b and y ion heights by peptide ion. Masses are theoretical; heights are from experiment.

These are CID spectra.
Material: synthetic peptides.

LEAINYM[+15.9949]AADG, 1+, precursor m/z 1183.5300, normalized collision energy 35
480.176   5 (y5) | 643.239   12 (y6) | 704.361   12 (b6) | 757.282   19 (y7) | 851.397   27 (b7) |
870.366   6 (y8) | 922.434   22 (b8) | 941.403   11 (y9) | 993.471   57 (b9) | 1108.498   100 (b10)

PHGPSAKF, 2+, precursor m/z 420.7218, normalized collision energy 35
166.086   28 (y1) | 235.119   83 (b2) | 292.140   11 (b3) | 294.181   11 (y2) | 338.182   64 (b7++) |
365.218   6 (y3) | 372.195   39 (y7++) | 389.193   8 (b4) | 547.262   42 (b6) | 549.303   11 (y5) |
606.325   100 (y6) | 675.357   22 (b7) | 743.383   6 (y7)

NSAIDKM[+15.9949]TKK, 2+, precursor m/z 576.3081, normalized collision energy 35
202.082   53 (b2) | 273.119   60 (b3) | 275.208   7 (y2) | 376.255   13 (y3) | 386.203   20 (b4) |
475.771   60 (y8++) | 501.230   60 (b5) | 503.255   33 (b9++) | 519.287   53 (y9++) | 523.291   20 (y4) |
629.325   13 (b6) | 651.386   100 (y5) | 766.413   67 (y6) | 776.361   13 (b7) | 877.408   20 (b8) |
879.497   60 (y7) | 950.534   20 (y8) | 1005.503   73 (b9)

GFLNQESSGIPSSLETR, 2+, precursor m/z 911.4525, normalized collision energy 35
405.209   2 (y3) | 518.293   1 (y4) | 605.325   2 (y5) | 689.325   1 (b6) | 692.357   1 (y6) |
752.866   2 (y14++) | 776.357   1 (b7) | 789.410   100 (y7) | 809.408   1 (y15++) | 863.389   2 (b8) |
902.494   6 (y8) | 959.516   8 (y9) | 1033.495   30 (b10) | 1046.548   5 (y10) | 1133.580   8 (y11) |
1262.622   4 (y12) | 1390.681   1 (y13) | 1417.696   2 (b14)

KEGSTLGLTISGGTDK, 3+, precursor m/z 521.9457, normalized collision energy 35
201.603   1 (b4++) | 262.140   3 (y2) | 282.635   2 (y6++) | 308.669   2 (b6++) | 337.179   2 (b7++) |
339.177   12 (y7++) | 363.187   4 (y3) | 389.701   17 (y8++) | 393.721   12 (b8++) | 402.198   3 (b4) |
420.209   12 (y4) | 444.245   32 (b9++) | 446.243   5 (y9++) | 474.753   15 (y10++) | 477.230   74 (y5) |
500.787   46 (b10++) | 503.246   7 (b5) | 544.303   36 (b11++) | 564.262   100 (y6) | 572.814   7 (b12++) |
601.325   4 (b13++) | 616.330   21 (b6) | 651.849   5 (b14++) | 653.846   2 (y14++) | 673.352   21 (b7) |
677.346   30 (y7) | 709.362   33 (b15++) | 718.367   2 (y15++) | 778.394   22 (y8) | 786.436   15 (b8) |
887.483   10 (b9) | 948.500   2 (y10) | 1000.567   2 (b10)

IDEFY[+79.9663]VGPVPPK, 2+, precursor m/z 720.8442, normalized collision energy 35
229.118   5 (b2) | 244.166   8 (y2) | 341.218   93 (y3) | 347.218   1 (y7++) | 358.161   8 (b3) |
440.287   1 (y4) | 468.733   1 (y8++) | 505.229   7 (b4) | 537.340   10 (y5) | 542.267   5 (y9++) |
594.361   34 (y6) | 606.789   17 (y10++) | 664.302   14 (y11++) | 693.429   46 (y7) | 748.259   15 (b5) |
847.327   19 (b6) | 904.349   10 (b7) | 936.459   30 (y8) | 1001.402   1 (b8) | 1083.527   38 (y9) |
1100.470   100 (b9) | 1197.523   4 (b10) | 1212.570   3 (y10) | 1294.576   3 (b11) | 1327.597   3 (y11)

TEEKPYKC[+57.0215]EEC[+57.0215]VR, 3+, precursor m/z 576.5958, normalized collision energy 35
175.119   2 (y1) | 231.098   17 (b2) | 274.187   1 (y2) | 360.140   9 (b3) | 426.671   17 (y6++) |
434.218   12 (y3) | 438.727   1 (b7++) | 488.235   4 (b4) | 490.718   8 (y7++) | 518.742   9 (b8++) |
563.261   23 (y4) | 620.776   95 (y9++) | 647.785   4 (b10++) | 684.824   33 (y10++) | 692.303   21 (y5) |
727.800   2 (b11++) | 748.351   5 (b6) | 749.345   100 (y11++) | 777.334   3 (b12++) | 813.866   10 (y12++) |
852.334   25 (y6) | 876.446   11 (b7) | 980.429   2 (y7) | 1240.545   2 (y9)

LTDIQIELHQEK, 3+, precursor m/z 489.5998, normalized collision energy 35
215.139   7 (b2) | 448.745   2 (y7++) | 512.775   4 (y8++) | 541.273   1 (y4) | 569.317   8 (y9++) |
626.830   100 (y10++) | 677.354   41 (y11++)